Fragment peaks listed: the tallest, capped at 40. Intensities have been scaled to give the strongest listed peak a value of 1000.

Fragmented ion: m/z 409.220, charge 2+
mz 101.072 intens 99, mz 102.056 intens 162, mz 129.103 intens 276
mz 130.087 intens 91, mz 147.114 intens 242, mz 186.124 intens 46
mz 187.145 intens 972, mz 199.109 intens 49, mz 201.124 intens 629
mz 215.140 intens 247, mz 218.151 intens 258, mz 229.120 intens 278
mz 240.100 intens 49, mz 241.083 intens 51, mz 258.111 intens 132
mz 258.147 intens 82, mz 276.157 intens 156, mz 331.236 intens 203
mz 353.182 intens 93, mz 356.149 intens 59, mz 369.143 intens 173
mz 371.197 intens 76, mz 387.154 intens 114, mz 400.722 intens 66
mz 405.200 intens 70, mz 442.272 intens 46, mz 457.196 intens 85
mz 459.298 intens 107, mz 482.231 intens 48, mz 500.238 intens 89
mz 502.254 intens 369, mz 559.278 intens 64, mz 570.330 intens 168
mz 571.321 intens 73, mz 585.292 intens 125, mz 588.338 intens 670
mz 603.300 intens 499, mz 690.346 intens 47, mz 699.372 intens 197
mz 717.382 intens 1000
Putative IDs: {"TLTPEEK": "99%"}
Modifications: none | Formula: C35H60N8O14 | Explained intensity: 42% | Backbone bonds with an ion: 5 of 6 | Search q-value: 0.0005 | From protein: asparagine synthase (glutamine-hydrolyzing) (DEACI_2460, A0A8S0WZ31) | Location: 450-456 | Observed mass: 816.425 Da
Fragment assignments: 102.056 = Imm-E, 129.103 = y1-H2O+, 130.087 = y1-NH3+, 147.114 = y1+, 187.145 = a2+, 215.140 = b2+, 258.147 = y2-H2O+, 276.157 = y2+, 356.149 = internal PEE, 405.200 = y3+, 457.196 = internal TPEE, 502.254 = y4+, 585.292 = y5-H2O+, 603.300 = y5+

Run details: The specimen is from Acididesulfobacillus acetoxydans. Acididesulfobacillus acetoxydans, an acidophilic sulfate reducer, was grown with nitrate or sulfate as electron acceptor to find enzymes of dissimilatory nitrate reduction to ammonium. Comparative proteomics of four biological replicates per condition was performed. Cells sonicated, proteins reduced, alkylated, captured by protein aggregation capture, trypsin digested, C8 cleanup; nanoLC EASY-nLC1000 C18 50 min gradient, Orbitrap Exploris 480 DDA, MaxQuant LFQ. Recorded for this sample: strain: DSM 29876; material: cells; medium: anoxic basal medium with glycerol and yeast extract; time: mid-exponential phase; treatment: sulfate as electron acceptor (20 mM sulfate). Proteins were cut into peptides with trypsin. Spectra from Orbitrap Exploris 480, fragmentation method HCD.